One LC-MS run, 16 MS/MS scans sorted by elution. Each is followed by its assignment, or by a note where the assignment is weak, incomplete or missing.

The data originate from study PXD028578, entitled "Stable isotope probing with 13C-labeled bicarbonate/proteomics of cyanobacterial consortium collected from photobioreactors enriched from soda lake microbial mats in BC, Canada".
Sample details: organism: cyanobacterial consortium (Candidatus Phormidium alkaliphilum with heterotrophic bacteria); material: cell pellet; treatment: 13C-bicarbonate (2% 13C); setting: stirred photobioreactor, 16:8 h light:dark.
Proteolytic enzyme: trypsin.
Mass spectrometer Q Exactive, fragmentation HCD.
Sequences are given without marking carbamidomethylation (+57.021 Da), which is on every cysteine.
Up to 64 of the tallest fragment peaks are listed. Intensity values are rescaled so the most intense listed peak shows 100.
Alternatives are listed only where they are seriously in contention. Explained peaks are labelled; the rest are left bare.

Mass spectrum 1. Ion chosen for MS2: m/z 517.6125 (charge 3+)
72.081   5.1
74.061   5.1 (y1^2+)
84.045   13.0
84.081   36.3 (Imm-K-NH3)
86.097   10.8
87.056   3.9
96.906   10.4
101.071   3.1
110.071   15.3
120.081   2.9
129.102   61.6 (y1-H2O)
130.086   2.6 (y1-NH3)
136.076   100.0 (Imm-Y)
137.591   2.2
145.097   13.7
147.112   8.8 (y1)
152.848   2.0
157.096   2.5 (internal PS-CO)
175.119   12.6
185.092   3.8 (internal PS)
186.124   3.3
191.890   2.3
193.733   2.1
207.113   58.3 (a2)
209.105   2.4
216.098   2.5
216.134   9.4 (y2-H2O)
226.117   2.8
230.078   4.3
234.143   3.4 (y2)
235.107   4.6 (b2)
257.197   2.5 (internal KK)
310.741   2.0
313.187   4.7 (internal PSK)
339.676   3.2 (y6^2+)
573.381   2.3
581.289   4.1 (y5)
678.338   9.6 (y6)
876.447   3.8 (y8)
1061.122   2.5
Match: AYPSKKPTPPSYSK
Confidence in the match: high
Alternatives: nothing close
PTMs: none
Molecular formula: C72H111N17O21
Mass error: +1.0 ppm
Intensity explained: 73%
Measured neutral mass: 1549.816 Da

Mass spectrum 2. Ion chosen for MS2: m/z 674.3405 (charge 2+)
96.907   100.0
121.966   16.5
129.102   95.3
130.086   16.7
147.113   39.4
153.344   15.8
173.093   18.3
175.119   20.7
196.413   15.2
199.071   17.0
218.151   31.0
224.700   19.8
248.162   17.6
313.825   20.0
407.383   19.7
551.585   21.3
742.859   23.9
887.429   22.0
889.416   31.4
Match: no peptide assigned
Measured neutral mass: 1346.666 Da

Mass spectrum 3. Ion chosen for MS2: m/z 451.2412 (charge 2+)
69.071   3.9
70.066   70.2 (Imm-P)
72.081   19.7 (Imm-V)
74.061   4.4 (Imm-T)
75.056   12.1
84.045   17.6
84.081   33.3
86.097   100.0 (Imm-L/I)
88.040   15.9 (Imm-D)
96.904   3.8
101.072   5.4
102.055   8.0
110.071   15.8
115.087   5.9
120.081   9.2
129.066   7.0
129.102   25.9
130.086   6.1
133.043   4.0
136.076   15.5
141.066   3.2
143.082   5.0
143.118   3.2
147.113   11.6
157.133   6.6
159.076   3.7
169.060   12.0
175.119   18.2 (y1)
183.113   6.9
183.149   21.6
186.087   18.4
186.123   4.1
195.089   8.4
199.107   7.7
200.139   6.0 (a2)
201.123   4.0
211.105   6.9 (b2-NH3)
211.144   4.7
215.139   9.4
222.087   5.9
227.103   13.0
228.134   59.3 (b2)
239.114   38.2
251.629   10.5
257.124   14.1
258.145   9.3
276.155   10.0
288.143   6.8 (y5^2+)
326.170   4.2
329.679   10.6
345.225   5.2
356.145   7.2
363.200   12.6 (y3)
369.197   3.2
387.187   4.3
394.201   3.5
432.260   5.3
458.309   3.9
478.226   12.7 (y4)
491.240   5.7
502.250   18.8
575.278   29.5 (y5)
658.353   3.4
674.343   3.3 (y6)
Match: LNVPDSTR
Confidence in the match: moderate
Alternatives: nothing close
Measured neutral mass: 900.468 Da

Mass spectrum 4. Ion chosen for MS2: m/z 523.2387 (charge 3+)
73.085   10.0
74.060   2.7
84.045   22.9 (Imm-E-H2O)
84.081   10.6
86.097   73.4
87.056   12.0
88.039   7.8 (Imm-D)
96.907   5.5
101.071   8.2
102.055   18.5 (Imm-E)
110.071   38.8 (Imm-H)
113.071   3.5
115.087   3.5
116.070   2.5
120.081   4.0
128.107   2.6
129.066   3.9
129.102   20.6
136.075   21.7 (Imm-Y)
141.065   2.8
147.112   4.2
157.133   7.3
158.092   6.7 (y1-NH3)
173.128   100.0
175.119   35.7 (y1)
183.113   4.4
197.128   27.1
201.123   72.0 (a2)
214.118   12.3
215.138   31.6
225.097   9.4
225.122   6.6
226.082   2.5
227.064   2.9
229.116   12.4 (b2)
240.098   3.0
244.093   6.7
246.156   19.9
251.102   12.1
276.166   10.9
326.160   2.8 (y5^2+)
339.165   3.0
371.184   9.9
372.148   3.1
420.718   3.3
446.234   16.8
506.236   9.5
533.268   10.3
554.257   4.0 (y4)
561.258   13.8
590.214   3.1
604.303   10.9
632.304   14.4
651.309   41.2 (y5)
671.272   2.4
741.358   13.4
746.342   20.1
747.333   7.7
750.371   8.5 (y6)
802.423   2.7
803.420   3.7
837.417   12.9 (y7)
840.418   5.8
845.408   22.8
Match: VEDYSHSVPYSER
Confidence in the match: high
Alternatives: nothing close
PTMs: none
Molecular formula: C68H98N18O25
Mass error: -0.5 ppm
Intensity explained: 34%
Measured neutral mass: 1566.694 Da
Further peaks fit a co-eluting peptide: SIVNADAEAR, charge 2, m/z 523.27; its peaks: y2 246.156, y4 446.234, y5 561.258, y7 746.342, y8 845.408

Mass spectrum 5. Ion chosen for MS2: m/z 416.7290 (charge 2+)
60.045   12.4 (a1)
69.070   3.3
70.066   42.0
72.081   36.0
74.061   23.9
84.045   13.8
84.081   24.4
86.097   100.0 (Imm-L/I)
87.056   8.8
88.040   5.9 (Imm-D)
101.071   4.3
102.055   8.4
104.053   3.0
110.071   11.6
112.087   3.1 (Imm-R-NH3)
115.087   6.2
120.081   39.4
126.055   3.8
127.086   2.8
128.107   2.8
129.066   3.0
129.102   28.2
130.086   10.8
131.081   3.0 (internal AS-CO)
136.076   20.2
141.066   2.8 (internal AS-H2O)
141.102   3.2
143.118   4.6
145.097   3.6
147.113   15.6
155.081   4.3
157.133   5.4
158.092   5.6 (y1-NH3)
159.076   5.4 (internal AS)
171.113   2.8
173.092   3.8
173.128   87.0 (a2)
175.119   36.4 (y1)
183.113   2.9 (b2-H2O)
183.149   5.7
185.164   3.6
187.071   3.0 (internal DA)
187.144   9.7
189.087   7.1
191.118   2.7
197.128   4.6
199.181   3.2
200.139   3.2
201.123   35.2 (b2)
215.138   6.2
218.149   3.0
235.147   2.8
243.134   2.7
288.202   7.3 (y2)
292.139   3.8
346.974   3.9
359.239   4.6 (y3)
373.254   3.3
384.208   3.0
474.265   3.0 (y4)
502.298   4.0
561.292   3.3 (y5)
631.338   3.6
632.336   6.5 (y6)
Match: SLASDALR
Confidence in the match: high
Alternatives: nothing close
PTMs: none
Molecular formula: C34H61N11O13
Mass error: -1.9 ppm
Intensity explained: 44%
Measured neutral mass: 831.443 Da

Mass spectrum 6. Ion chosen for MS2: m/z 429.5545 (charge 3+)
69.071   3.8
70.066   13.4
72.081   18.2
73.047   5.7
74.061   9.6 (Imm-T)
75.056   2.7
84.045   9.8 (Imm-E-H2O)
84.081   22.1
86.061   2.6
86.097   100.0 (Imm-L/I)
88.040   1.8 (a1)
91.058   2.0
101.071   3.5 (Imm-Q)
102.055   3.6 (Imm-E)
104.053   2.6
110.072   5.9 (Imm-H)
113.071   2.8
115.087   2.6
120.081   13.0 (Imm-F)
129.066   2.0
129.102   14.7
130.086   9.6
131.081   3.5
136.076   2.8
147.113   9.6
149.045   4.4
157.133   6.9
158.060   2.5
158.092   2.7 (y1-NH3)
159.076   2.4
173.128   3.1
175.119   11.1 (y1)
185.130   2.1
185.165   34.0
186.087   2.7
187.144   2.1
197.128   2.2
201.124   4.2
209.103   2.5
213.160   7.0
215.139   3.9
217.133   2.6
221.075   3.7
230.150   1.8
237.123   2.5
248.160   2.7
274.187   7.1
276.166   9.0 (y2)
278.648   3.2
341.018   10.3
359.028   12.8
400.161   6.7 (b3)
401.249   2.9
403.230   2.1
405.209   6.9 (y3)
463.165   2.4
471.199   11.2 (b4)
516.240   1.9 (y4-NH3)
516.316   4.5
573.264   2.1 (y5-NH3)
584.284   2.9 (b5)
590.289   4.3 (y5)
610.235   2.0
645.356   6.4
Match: DFHAIIGQETR
Confidence in the match: high
Alternatives: nothing close
PTMs: none
Molecular formula: C56H87N17O18
Mass error: +0.1 ppm
Intensity explained: 43%
Measured neutral mass: 1285.642 Da

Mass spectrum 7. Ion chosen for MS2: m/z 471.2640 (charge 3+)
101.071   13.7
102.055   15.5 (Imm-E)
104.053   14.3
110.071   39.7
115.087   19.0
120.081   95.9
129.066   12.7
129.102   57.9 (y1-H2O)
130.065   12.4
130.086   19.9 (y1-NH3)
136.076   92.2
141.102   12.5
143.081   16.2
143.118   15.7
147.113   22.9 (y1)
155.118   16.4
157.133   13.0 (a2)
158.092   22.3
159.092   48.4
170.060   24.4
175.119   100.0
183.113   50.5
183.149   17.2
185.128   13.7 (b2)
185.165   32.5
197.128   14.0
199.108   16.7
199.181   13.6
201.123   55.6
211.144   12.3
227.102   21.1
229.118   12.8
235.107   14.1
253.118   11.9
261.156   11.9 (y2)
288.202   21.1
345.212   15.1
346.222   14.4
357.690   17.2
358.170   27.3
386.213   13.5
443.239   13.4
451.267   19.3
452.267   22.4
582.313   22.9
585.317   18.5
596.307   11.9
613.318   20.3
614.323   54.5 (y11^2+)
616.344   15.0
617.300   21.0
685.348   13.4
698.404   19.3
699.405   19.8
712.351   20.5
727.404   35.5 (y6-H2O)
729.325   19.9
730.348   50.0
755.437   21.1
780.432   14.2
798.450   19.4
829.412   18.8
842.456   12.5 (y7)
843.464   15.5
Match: IATNAVPELLENK
Confidence in the match: low
Alternatives: nothing close
Measured neutral mass: 1410.770 Da

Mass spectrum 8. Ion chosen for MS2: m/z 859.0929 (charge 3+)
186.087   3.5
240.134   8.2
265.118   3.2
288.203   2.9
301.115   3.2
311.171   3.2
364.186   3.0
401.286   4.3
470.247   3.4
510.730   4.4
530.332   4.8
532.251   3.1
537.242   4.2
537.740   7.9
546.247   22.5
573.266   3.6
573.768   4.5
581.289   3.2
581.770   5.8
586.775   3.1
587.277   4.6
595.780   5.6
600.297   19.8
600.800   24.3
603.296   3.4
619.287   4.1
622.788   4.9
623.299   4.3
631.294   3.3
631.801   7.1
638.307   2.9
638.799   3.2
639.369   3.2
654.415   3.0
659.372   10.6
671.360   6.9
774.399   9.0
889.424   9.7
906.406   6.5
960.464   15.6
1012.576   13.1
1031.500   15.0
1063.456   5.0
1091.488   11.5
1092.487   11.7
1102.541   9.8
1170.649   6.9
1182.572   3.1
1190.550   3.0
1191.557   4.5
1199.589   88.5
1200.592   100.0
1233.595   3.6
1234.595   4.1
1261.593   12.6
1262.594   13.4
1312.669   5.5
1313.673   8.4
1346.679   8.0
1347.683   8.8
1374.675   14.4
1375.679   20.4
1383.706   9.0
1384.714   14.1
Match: no reliable match
Measured neutral mass: 2574.257 Da

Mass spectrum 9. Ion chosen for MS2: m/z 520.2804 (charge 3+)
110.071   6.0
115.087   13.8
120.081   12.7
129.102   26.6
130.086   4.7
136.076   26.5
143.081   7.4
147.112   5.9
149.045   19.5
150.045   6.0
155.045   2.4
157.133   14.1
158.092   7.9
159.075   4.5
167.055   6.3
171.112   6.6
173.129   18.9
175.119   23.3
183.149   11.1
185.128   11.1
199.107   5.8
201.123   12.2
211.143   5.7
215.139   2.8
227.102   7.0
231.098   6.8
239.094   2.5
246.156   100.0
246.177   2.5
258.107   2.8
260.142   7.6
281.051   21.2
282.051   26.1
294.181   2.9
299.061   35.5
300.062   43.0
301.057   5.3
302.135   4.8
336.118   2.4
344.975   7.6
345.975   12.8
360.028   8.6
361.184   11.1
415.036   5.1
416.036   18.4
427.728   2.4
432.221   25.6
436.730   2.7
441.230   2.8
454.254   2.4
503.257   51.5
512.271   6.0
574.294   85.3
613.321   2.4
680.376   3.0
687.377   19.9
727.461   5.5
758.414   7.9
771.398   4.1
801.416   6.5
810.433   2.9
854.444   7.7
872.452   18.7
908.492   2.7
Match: unassigned
Measured neutral mass: 1557.819 Da

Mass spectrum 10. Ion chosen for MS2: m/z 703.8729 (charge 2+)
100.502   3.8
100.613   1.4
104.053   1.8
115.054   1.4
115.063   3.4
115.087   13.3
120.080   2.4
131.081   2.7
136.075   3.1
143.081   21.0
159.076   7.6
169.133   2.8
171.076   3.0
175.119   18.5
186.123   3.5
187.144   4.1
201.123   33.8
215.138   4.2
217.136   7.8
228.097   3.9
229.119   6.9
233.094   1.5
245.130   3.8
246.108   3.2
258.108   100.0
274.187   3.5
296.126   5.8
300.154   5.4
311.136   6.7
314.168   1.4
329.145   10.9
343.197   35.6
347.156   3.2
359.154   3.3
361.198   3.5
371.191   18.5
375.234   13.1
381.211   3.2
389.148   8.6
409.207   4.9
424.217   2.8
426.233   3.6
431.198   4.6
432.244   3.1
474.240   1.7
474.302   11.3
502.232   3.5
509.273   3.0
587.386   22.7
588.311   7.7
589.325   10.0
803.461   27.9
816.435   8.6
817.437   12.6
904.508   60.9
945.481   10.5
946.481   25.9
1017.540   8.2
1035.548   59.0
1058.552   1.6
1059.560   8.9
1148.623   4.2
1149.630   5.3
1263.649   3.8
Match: unassigned
Measured neutral mass: 1405.731 Da

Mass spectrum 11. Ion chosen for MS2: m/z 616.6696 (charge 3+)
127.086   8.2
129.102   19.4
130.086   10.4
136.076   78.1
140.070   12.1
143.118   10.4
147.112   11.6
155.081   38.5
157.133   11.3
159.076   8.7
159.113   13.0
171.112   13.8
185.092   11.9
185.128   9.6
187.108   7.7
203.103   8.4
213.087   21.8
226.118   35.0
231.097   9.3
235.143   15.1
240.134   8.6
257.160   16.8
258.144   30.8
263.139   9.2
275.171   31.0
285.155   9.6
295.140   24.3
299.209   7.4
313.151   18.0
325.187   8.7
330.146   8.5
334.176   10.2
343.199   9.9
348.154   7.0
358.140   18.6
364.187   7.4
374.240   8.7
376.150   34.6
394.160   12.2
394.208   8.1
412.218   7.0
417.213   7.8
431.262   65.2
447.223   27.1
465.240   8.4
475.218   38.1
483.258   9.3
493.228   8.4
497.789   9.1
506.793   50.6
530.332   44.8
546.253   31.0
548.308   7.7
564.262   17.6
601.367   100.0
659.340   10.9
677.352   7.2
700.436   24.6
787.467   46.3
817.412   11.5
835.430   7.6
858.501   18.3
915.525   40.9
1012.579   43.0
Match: no reliable match
Measured neutral mass: 1846.987 Da
A peptide near this m/z would explain some peaks: ETYVALGTPGASVAVGVQK, charge 3, m/z 616.33; its peaks: y1 147.112, b2 231.097, y2 275.171, y3 374.240, b3 394.160, y4 431.262, b4 493.228, y5 530.332, y6 601.367, b6 677.352, y7 700.436, y8 787.467, y9 858.501, y10 915.525, y11 1012.579

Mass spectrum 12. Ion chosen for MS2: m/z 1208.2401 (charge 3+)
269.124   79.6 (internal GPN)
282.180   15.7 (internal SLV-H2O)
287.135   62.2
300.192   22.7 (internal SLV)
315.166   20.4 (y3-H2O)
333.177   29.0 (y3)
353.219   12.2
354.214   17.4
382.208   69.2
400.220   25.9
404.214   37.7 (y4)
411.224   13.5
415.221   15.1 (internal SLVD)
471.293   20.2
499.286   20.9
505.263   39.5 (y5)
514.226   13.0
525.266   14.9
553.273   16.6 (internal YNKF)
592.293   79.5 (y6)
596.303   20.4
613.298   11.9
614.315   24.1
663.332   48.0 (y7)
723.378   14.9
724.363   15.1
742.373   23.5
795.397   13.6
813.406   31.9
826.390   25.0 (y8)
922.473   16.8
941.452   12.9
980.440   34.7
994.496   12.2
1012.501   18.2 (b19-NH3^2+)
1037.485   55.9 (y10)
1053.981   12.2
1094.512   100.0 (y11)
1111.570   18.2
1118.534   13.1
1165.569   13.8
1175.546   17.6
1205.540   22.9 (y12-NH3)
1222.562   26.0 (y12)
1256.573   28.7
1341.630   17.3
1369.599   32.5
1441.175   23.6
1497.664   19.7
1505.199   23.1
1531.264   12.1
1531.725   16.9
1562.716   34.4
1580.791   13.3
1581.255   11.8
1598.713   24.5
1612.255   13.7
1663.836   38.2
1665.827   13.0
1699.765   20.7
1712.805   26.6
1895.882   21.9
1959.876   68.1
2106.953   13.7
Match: SQSLVDGAAQAVYNKFPYTTQMQGPNYASTAEGK
Confidence in the match: high
Alternatives: nothing close
PTMs: none
Molecular formula: C158H240N42O54S
Mass error: -1.7 ppm
Intensity explained: 38%
Measured neutral mass: 3621.698 Da

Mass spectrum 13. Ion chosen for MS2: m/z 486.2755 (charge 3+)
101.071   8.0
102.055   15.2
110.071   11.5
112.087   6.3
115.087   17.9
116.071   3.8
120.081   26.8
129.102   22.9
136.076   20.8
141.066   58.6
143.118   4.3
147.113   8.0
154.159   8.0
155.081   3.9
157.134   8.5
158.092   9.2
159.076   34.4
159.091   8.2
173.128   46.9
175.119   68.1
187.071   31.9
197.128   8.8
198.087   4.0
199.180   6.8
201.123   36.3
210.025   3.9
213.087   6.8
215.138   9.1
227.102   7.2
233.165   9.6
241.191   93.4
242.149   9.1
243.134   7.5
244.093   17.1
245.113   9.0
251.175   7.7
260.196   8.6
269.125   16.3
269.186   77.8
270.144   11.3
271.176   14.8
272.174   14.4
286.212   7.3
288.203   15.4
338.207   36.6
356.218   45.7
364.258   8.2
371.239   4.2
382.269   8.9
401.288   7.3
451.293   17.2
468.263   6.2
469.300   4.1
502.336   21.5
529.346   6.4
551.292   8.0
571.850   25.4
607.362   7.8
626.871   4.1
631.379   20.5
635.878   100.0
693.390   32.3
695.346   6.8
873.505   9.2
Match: no reliable match
Measured neutral mass: 1455.805 Da

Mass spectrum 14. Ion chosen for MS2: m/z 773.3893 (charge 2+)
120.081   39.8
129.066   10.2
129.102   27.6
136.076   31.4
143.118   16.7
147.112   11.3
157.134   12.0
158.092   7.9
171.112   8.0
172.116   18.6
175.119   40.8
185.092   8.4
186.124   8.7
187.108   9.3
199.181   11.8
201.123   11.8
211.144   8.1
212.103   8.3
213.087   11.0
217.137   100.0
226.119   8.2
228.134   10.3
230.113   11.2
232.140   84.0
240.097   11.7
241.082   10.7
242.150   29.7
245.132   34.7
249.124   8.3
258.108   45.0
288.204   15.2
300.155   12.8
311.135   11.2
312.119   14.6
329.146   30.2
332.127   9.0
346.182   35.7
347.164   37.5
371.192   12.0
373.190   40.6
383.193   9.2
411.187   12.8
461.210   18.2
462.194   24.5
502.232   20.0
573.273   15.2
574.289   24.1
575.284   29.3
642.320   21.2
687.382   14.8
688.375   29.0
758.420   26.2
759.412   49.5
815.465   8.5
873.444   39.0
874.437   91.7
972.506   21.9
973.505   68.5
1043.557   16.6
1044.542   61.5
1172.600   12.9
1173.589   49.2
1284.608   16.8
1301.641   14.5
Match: not identified
Measured neutral mass: 1544.764 Da

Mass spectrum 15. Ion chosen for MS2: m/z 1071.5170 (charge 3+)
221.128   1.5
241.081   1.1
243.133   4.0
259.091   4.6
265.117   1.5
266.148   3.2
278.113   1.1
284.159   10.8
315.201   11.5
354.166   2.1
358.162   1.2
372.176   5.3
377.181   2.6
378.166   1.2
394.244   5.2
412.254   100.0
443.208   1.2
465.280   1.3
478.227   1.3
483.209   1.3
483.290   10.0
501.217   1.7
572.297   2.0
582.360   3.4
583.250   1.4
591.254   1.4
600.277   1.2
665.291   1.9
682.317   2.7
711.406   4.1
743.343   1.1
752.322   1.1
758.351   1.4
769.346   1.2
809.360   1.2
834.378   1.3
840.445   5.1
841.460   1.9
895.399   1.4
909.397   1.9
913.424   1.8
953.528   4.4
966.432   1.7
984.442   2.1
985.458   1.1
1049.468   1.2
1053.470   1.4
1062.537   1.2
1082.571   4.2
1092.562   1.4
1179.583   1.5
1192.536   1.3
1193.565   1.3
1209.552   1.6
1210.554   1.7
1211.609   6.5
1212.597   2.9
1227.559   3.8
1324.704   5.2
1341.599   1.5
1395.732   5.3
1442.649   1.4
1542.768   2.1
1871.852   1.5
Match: not identified
Measured neutral mass: 3211.529 Da

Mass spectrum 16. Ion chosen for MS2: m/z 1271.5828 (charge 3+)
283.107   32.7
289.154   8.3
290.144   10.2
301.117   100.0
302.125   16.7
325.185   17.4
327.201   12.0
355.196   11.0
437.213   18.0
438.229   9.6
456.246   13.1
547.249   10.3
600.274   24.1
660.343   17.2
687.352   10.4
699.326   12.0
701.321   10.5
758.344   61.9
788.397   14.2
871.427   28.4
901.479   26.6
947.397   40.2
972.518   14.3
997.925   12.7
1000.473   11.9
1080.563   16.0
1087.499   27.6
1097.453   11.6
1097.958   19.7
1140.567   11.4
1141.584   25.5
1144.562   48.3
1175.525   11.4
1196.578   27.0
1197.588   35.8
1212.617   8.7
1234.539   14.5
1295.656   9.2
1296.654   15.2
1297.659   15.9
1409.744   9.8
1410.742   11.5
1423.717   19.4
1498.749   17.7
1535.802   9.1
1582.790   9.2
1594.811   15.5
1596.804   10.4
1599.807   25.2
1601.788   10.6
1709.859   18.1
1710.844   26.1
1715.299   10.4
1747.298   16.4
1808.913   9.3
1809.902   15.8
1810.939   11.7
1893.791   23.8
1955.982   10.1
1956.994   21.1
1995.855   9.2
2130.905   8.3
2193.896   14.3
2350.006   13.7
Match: not identified
Measured neutral mass: 3811.727 Da